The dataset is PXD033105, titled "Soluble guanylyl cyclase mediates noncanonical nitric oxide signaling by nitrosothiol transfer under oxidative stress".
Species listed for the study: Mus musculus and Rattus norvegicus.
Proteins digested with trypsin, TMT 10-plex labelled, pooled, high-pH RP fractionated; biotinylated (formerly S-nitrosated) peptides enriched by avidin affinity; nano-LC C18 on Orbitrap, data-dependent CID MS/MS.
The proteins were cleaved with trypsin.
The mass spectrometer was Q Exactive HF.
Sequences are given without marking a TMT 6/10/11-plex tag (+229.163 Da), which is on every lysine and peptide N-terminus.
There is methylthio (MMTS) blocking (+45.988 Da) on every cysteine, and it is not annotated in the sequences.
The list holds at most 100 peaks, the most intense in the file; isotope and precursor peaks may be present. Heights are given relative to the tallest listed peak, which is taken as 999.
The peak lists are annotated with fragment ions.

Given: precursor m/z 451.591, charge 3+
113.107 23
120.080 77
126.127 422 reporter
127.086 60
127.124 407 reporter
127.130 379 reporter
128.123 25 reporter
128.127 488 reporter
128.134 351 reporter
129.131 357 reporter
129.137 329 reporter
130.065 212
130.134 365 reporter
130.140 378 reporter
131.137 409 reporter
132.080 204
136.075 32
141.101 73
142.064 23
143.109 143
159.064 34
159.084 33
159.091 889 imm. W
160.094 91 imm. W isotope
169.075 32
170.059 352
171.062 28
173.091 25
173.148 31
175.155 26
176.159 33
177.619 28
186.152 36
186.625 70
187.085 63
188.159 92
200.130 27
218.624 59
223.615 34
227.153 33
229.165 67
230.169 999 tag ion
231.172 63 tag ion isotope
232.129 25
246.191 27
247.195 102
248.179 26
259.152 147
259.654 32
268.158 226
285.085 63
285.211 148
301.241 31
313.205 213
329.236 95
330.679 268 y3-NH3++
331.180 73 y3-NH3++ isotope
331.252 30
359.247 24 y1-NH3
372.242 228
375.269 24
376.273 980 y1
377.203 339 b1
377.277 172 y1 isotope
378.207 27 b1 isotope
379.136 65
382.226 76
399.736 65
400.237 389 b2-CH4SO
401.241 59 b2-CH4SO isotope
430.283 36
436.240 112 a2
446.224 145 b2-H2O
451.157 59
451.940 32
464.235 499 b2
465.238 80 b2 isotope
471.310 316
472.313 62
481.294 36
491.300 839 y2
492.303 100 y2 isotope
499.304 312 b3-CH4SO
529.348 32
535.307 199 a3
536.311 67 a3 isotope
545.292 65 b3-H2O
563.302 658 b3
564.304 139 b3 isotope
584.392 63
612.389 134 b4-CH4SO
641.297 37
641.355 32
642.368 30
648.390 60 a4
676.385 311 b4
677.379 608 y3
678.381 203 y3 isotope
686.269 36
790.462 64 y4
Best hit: M[Oxidation]SVIWDK [confident, 99%]
Chemical formula: C56[13C]8H103N11[15N]2O16S
Share of listed intensity explained: 75%
Bond coverage: 6 of 6
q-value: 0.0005